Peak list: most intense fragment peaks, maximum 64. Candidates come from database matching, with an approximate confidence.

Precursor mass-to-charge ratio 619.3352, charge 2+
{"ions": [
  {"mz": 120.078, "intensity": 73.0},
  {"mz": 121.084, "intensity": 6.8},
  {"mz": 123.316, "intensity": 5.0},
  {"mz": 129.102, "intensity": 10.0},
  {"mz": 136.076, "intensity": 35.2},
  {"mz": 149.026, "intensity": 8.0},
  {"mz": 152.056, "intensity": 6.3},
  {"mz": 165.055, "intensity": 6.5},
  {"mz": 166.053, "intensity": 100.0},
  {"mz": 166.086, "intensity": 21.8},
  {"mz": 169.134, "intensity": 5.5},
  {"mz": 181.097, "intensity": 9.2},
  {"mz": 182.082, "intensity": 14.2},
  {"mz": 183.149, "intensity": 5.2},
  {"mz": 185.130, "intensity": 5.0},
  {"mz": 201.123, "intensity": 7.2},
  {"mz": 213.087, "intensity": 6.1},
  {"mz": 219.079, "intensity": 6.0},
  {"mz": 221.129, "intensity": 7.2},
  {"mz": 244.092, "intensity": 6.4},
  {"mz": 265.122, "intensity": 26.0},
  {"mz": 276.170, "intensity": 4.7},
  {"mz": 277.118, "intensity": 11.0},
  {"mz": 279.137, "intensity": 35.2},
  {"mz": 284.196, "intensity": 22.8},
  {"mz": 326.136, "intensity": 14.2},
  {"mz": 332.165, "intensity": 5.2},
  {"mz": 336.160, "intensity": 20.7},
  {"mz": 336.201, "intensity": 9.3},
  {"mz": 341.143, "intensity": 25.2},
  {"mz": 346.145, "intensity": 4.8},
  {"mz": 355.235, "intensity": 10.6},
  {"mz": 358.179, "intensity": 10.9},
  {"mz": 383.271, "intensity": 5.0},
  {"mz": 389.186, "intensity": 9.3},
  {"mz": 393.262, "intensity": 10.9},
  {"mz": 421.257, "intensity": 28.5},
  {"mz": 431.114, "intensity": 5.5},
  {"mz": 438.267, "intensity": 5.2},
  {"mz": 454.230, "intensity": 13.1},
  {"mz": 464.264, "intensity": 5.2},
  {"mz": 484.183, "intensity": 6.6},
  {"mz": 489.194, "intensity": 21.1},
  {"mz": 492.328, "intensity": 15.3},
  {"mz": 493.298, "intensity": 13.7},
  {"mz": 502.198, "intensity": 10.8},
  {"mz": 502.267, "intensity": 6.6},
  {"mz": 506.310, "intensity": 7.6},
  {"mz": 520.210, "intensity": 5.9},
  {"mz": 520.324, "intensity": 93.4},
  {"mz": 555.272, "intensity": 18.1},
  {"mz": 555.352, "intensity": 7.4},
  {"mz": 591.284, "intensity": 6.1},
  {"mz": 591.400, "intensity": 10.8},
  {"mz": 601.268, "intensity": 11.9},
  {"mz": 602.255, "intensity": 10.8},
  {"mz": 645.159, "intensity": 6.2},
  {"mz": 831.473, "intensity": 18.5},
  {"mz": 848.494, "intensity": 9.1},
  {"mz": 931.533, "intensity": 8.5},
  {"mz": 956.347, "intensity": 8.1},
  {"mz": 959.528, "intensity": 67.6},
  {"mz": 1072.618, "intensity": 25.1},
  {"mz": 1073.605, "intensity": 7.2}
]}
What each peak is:
y1 +M(ox)	166.053
y2 +L	279.137
b2 +IA	185.130
b3 +V	284.196
b4 +H	421.257
b5 +V	520.324
b8 +VPD	831.473
b9 +Q	959.528
b10 +L	1072.618
y3-H2O	389.186
y5-H2O	601.268
y5-NH3	602.255
a4	393.262
a5	492.328
a9	931.533
int PD	213.087
int DQ	244.092
int VHV	336.201
int PDQ	341.143
int PDQL	454.230
Best candidate: IAVHVVPDQLM(ox)
Confidence: 99%
Mods: oxidation on M11
Molecular formula: C55H92N14O16S
Error: +1.8 ppm
Bond coverage: 7 of 10
Protein's organism: Homo sapiens

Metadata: Species: Homo sapiens. The sample: strain: C1R.B*35:01; material: B-lymphoblastoid cells; genotype: transfected with HLA-B*35:01; treatment: uninfected; extract: HLA class I peptides immunopurified with W6/32 antibody; fraction: pool 4. Keep in mind that nobody digested this sample with a protease before measuring it. Instrument for these spectra: Q Exactive.